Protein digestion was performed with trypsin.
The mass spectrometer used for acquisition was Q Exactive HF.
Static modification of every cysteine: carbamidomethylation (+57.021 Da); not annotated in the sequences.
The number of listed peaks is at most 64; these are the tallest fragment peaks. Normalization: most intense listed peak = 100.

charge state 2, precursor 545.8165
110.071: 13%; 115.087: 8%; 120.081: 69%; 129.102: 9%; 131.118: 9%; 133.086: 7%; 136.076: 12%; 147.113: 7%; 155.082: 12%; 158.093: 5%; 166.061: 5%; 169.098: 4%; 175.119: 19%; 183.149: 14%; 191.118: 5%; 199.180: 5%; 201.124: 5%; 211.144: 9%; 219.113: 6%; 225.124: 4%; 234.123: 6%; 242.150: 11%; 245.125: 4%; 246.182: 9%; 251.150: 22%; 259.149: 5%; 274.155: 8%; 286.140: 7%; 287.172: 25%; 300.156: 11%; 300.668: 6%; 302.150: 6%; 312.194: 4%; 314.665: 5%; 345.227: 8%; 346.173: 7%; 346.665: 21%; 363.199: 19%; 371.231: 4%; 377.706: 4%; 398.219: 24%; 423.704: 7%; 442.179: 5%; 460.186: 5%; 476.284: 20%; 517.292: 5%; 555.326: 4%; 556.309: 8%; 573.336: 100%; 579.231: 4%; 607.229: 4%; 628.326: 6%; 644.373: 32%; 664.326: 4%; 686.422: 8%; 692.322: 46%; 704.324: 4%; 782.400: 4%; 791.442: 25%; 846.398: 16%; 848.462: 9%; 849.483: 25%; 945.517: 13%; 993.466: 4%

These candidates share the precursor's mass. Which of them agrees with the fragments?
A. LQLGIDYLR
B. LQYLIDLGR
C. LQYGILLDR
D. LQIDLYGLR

The peptide is LQYLIDLGR (B). How many b and y ions does each candidate match? 3 for A, 7 for B, 4 for C and 4 for D.

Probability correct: 0.99
Assignments: imm(Y) 136.076 | y1-NH3 158.093 | y1 175.119 | b2-NH3 225.124 | b2 242.150 | int(DLG) 286.140 | y5^2 287.172 | y3 345.227 | y5-H2O 555.326 | y5-NH3 556.309 | y5 573.336 | y6 686.422 | y7 849.483